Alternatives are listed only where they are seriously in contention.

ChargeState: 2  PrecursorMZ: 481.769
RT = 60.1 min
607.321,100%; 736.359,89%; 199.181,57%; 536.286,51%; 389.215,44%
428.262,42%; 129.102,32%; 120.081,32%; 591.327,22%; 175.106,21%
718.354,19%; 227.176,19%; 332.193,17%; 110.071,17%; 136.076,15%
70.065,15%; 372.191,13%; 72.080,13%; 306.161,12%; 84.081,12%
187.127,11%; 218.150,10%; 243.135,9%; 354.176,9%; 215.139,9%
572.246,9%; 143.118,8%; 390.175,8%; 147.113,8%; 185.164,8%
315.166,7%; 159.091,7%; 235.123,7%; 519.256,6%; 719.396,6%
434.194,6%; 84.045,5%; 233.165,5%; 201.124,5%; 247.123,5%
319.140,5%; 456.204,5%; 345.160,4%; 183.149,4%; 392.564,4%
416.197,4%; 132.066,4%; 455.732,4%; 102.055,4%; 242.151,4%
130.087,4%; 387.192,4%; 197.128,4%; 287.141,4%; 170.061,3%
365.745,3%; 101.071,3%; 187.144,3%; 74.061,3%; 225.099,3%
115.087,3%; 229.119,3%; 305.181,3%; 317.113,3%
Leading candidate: ILEAFGNAK
Conf.: uncertain, 50%
Other possibilities: LLEAFGNAK (uncertain, 50%)
Annotation, assuming the first: 147.113 y1; 218.150 y2; 332.193 y3; 389.215 y4; 536.286 y5; 607.321 y6; 736.359 y7; 227.176 b2; 129.102 y1-H2O; 130.087 y1-NH3; 201.124 y2-NH3; 315.166 y3-NH3; 372.191 y4-NH3; 519.256 y5-NH3; 718.354 y7-H2O; 199.181 a2; 215.139 int LE-CO; 243.135 int LE; 319.140 int FGN; 390.175 int AFGN; 84.045 imm E-H2O; 84.081 imm K-NH3; 102.055 imm E; 120.081 imm F

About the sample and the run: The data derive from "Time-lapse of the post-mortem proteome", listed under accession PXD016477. The sample under study is from Mus musculus. This study follows the proteome of the mouse mandible (dentary) through post-mortem time to see which cellular pathways persist or change after death. Dentaries from adult male mice kept at 21 °C after death were collected at 1, 3, 6, 24, 96, 168 and 720 h post-mortem, with three or four dentaries per time point, and compared by label-free spectral counting. Experimental condition: strain: CBB6F1; material: mandible (dentary); genotype: wild type; treatment: post-mortem at 21 °C; time: 24 h post-mortem. Digestion enzyme: trypsin. MS instrument: Q Exactive.